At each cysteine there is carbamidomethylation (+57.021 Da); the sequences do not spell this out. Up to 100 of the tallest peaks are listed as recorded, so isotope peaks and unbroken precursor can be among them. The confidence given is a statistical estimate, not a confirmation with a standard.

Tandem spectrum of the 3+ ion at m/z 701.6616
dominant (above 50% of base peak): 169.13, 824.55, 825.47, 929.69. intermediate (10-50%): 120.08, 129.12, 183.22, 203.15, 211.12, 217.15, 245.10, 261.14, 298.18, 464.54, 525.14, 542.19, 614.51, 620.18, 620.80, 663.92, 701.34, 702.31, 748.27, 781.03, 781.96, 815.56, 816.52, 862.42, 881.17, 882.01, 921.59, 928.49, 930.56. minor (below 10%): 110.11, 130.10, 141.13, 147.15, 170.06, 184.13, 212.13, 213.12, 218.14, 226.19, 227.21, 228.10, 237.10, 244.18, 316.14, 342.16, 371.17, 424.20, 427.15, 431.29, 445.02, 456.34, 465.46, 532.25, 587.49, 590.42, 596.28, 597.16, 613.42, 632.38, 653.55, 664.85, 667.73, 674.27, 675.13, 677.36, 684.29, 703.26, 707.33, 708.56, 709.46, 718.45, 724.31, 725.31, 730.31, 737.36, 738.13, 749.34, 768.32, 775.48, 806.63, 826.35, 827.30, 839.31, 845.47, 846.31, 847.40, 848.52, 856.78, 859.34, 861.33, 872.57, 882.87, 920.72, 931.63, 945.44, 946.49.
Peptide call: LMPLSSFCSAFHQATYNK via the M+1 peak (0.50); alternatively LMPLSSFCSAFHQ[Deamidated]ATYNK (0.10)
Either deamidation, or the instrument picked a heavier isotope.
Measured neutral mass: 2101.963 Da (M+1 peak)
Identified fragments for the leading candidate: [(110.11, "imm H"), (120.08, "imm F"), (129.12, "y1-H2O"), (147.15, "y1"), (217.15, "a2"), (245.10, "b2"), (261.14, "y2"), (342.16, "b3"), (424.20, "y3"), (525.14, "y4"), (542.19, "b5"), (596.28, "y5"), (620.18, "y16^3"), (663.92, "y11^2 or y17^3"), (724.31, "y6"), (737.36, "y12^2"), (815.56, "y14-H2O^2"), (824.55, "y14^2"), (861.33, "y7"), (881.17, "y15^2"), (921.59, "b16^2"), (929.69, "y16^2")]

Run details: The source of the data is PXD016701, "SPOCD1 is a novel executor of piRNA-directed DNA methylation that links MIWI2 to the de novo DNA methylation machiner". This one is from Mus musculus. Sample conditions: material: foetal testis; time: embryonic day 16.5; genotype: Spocd1 HA-tagged (Spocd1HA/+); treatment: benzonase; extract: anti-HA immunoprecipitation. Digestion was done with trypsin. MS instrument: Orbitrap Fusion Lumos | fragmentation: HCD. Fragment tolerance: 0.5 m/z.